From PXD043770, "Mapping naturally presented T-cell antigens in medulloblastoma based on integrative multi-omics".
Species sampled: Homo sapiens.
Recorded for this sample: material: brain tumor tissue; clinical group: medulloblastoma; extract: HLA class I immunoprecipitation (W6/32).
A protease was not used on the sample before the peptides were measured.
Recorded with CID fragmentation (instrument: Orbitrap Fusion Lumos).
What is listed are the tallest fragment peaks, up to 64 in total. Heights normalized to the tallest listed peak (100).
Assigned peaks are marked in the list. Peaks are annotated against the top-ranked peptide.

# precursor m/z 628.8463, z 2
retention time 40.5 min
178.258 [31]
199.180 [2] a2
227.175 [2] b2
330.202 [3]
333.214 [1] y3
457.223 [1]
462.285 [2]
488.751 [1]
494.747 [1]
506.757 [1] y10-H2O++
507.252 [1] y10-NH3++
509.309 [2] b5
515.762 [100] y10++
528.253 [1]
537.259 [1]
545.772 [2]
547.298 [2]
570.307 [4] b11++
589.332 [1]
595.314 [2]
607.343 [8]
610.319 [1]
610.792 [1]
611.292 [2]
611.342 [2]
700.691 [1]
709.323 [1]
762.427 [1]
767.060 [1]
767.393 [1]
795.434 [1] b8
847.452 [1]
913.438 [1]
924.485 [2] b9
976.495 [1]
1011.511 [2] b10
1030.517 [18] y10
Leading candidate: LIPNASQAESKV
Est. probability: 99%
Calculated mass: 1255.6772 Da
Mass error: +0.7 ppm
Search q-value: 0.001
From protein: 14-3-3 protein zeta/delta (YWHAZ, P63104)
Protein positions: 105-116
Observed mass: 1255.678 Da
Order not shown by the fragments: P3-A5, S6-A8